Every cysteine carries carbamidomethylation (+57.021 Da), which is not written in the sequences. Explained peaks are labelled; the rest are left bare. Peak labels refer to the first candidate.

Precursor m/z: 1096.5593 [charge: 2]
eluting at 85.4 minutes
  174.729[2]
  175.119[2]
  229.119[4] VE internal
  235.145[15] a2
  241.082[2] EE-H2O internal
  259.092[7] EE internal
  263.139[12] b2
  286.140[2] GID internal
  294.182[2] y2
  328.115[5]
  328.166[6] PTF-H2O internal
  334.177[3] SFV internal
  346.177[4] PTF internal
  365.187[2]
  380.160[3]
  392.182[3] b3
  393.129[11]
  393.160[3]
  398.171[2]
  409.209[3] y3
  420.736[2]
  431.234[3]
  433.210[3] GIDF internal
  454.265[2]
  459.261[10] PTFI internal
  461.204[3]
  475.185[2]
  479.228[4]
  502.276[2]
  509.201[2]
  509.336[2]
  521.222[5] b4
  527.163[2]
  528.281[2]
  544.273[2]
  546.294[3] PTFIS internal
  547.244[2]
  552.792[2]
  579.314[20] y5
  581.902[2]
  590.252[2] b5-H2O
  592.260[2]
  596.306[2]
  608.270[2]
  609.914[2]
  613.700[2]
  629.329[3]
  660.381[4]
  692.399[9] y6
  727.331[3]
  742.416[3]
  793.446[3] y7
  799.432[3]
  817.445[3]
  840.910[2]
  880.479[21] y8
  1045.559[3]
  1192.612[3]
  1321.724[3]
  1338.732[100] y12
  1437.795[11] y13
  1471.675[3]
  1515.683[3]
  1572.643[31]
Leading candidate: YVEESFVPTFISTIGIDFK (99%)
Modifications: none | Monoisotopic mass: 2191.1089 Da | Error: -2.2 ppm | Explained intensity: 64% | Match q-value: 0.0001 | Neutral mass: 2191.104 Da | Order taken from the database: Y1-V2, S5-F6, P8-I11, G15-I16, F18-K19

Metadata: Sample source (organism): Schistosoma mansoni. Conditions of this sample: material: esophageal fragment; time: adult, 45 days after mouse infection. Proteolysis was carried out with trypsin.